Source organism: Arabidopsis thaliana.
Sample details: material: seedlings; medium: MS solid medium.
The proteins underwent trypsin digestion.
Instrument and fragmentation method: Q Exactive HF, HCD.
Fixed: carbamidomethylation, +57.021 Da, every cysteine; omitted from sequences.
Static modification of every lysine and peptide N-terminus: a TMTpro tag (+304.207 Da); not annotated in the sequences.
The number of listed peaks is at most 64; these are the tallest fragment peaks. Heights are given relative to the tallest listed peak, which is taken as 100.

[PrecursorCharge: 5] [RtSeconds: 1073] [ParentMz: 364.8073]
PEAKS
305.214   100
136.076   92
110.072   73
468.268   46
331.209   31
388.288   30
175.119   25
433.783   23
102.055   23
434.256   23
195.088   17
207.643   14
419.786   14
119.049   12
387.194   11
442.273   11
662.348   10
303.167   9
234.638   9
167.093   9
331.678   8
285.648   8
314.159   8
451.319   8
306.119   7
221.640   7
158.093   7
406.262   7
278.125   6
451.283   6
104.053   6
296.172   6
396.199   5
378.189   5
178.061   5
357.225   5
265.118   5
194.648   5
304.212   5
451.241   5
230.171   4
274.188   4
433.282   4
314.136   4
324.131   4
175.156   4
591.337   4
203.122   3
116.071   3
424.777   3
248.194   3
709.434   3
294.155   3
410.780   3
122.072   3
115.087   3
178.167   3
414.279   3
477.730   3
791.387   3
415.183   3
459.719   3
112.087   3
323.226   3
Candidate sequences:
- EKYEGHHGVR (very high, 99%)
PTMs: only the fixed ones
Molecular formula: C68[13C]14H128N20[15N]4O22
Monoisotopic mass: 1818.9986 Da
Precursor mass error: +0.8 ppm
Matched intensity: 72%
Bonds covered: 9 of 9
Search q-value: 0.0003
Neutral mass: 1819.000 Da
Fragment annotation: 175.119 is y1 +R | 274.188 is y2 +V | 331.209 is y3 +G | 468.268 is y4 +H | 234.638 is y4^2 | 303.167 is y5^2 +H | 662.348 is y6 +G | 331.678 is y6^2 | 791.387 is y7 +E | 396.199 is y7^2 | 477.730 is y8^2 +Y | 434.256 is b1 +E | 433.783 is b2^2 +K | 158.093 is y1-NH3 | 451.241 is y4-NH3 | 387.194 is y7-H2O^2 | 424.777 is b2-H2O^2 | 406.262 is a1 | 167.093 is internal GH-CO | 195.088 is internal GH | 294.155 is internal HGV | 306.119 is internal EGH-H2O | 324.131 is internal EGH | 102.055 is Imm-E | 110.072 is Imm-H | 112.087 is Imm-R-NH3 | 136.076 is Imm-Y | 305.214 is cleaved tag